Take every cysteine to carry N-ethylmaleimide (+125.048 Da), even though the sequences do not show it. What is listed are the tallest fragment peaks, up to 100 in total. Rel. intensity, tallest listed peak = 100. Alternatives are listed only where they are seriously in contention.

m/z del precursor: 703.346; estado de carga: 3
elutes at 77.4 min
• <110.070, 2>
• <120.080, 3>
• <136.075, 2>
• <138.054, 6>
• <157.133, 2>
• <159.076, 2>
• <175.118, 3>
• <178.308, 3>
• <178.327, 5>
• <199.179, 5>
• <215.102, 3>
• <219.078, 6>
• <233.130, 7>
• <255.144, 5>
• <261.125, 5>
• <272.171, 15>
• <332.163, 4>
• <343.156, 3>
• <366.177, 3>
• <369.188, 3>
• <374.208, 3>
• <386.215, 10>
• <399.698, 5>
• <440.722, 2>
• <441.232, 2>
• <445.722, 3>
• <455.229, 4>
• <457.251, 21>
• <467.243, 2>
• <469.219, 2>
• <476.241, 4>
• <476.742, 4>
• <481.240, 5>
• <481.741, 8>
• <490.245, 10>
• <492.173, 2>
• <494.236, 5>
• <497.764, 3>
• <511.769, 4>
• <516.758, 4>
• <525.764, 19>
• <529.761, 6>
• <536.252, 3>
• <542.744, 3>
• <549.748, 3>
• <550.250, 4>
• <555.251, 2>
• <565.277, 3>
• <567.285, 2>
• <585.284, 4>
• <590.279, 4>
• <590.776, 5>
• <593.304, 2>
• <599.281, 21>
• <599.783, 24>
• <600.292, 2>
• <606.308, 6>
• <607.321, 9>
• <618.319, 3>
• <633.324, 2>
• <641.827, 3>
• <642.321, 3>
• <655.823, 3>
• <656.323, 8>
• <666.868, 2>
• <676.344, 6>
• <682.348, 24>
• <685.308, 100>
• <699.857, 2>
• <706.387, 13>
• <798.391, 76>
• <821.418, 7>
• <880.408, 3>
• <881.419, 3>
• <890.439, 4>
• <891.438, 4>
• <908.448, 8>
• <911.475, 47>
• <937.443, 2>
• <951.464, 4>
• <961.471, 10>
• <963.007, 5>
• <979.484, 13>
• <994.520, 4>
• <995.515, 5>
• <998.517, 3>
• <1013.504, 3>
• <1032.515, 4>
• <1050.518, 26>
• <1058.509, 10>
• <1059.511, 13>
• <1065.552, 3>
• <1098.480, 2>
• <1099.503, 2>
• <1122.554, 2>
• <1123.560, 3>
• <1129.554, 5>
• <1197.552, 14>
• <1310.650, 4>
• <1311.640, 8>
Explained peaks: y1 +R at 175.118 | y2 +P at 272.171 | y3 +N at 386.215 | y4 +A at 457.251 | y5 +C at 685.308 | y5(2+) at 343.156 | y6 +I at 798.391 | y6(2+) at 399.698 | y7 +L at 911.475 | y8 +M(ox) at 1058.509 | y8(2+) at 529.761 | y9 +A at 1129.554 | y9(2+) at 565.277 | b3 +LDH at 366.177 | b4 +Q at 494.236 | b5 +L at 607.321 | b6 +V at 706.387 | b7 +D at 821.418 | b8 +S at 908.448 | b9 +A at 979.484 | b9(2+) at 490.245 | b10 +A at 1050.518 | b10(2+) at 525.764 | b11 +M(ox) at 1197.552 | b11(2+) at 599.281 | b12 +L at 1310.650 | b12(2+) at 655.823 | y2-NH3 at 255.144 | y3-NH3 at 369.188 | y9-CH4SO at 1065.552 | b8-H2O at 890.439 | b8-H2O(2+) at 445.722 | b9-H2O at 961.471 | b9-H2O(2+) at 481.240 | b10-H2O at 1032.515 | b10-H2O(2+) at 516.758 | b11-H2O(2+) at 590.279 | internal SA at 159.076 | internal VD at 215.102 | internal AM(ox) at 219.078 | internal M(ox)L-CO at 233.130 | internal M(ox)L at 261.125 | internal AM(ox)L at 332.163 | internal M(ox)LI at 374.208 | internal LIC at 455.229 | immonium H at 110.070 | b11-H2O(2+) 13C at 590.776 | b11(2+) 13C at 599.783 | b8-H2O 13C at 891.438 | y8 13C at 1059.511
Putative peptide: LDHQLVDSAAM(ox)LICANPR, probability 0.99
Modifications: oxidation on M11
Formula: C89H146N26O29S2

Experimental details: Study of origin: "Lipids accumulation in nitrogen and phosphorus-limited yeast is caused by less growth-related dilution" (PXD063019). Species in the dataset: Yarrowia lipolytica and Rhodotorula toruloides. Conditions of this sample: strain: IFO0880; material: cells; method: label-free data-dependent acquisition, Orbitrap Fusion Lumos. Enzyme: trypsin. Peptides were fragmented with HCD.